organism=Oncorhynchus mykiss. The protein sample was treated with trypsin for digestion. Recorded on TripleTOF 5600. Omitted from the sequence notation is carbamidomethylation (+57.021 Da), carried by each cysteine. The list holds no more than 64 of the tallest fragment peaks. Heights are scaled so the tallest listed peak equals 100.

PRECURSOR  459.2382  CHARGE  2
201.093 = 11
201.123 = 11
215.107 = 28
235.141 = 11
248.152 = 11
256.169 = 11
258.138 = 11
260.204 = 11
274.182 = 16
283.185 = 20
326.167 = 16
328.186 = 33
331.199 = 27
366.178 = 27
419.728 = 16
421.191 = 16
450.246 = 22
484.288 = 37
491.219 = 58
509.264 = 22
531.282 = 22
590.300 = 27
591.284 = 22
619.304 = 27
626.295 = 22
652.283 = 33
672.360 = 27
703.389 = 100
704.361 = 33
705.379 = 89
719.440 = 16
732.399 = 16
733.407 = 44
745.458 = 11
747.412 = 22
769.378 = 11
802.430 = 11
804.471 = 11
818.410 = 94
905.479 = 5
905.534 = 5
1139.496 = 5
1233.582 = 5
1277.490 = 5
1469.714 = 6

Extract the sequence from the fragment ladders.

For the precursor at m/z 459.2382 in charge state 2+, the neutral mass is 916.462 Da.

Here is the y series, read from the C-terminus and starting from water plus a proton (19.018):
y 331.199: +312.181 = a gap of unknown composition
y 491.219: +160.020 = C(+57.02)
y 590.300: +99.081 = V
y 703.389: +113.089 = L/I
y 818.410: +115.021 = D
From the last y ion to the intact peptide (MH+): 99.06 = V

b ladder as read from the N-terminus, with a proton (1.007) as the base:
b2 215.107: +214.100 = a gap (could be D + V, in either order)
b3 328.186: +113.079 = L/I

What the steps support is VDLVC(312.181 Da); they leave the rest open. L is written for L/I.

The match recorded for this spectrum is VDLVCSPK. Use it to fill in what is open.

312.181: SPK, 312.180 by calculation
Its calculated mass is 916.469 Da, and the precursor gives 916.462.

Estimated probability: 90%
Matched peaks: {"y(3)": 331.199, "y(4)": 491.219, "y(5)": 590.300, "y(6)": 703.389, "y(7)": 818.410, "b(2)": 215.107, "b(3)": 328.186}